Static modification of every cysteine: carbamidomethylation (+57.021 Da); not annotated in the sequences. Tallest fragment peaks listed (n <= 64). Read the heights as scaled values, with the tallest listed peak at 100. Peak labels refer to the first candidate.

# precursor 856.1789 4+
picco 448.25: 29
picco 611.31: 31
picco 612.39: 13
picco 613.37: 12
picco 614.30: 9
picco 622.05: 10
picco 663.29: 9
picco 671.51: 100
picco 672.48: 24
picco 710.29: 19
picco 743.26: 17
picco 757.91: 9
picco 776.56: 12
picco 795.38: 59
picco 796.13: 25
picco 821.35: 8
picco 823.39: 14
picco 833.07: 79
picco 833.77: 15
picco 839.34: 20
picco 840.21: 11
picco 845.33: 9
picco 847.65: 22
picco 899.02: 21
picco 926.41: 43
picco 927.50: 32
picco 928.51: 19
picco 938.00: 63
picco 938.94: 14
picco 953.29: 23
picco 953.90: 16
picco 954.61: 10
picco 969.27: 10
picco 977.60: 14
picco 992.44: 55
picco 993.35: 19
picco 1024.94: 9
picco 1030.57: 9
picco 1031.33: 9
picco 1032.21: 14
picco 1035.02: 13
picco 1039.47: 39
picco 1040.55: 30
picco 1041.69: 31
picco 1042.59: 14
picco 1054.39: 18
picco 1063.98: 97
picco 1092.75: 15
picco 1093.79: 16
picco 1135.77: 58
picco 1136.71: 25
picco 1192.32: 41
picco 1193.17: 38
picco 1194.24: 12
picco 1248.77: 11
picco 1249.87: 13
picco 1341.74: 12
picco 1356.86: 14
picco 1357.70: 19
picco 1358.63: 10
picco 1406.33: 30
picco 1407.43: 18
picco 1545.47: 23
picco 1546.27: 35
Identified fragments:
  448.25 y4
  611.31 y5
  612.39 y5 13C
  622.05 b11^2
  671.51 b12^2
  710.29 y6
  743.26 b6
  776.56 b14^2
  821.35 y7-H2O
  823.39 b7-NH3
  833.07 b15^2
  839.34 y7
  840.21 y7 13C
  926.41 y8
  969.27 b8
  992.44 y18^2
  1035.02 b19^2
  1039.47 y9
  1040.55 y9 13C
  1135.77 b21^2
  1192.32 b22^2
  1248.77 b23^2
  1341.74 b12
  1356.86 b25^2
  1406.33 b26^2
  1545.47 b28^2
Proposed sequence: FRPDNLPETGDVPLIADMSSNILSEVYDVSK
Confidence: 99%
Modifications: none; Calculated monoisotopic mass: 3420.6759 Da; Precursor mass error: +3.1 ppm; Cleavages seen: 16 of 30; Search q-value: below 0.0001; Observed mass: 3420.686 Da

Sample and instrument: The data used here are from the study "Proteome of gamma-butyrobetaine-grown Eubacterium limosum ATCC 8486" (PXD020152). The sample under study is from Eubacterium limosum. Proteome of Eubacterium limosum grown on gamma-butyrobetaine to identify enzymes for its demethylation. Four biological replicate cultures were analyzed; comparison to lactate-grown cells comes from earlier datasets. Conditions of this sample: strain: ATCC 8486; genome: CP019962.1; material: cells; treatment: gamma-butyrobetaine as growth substrate; dose: 50 mM; medium: defined anaerobic low salt medium. Proteolytic enzyme: trypsin. Instrument | Orbitrap Fusion. Fragment m/z values are accurate only to about 0.5.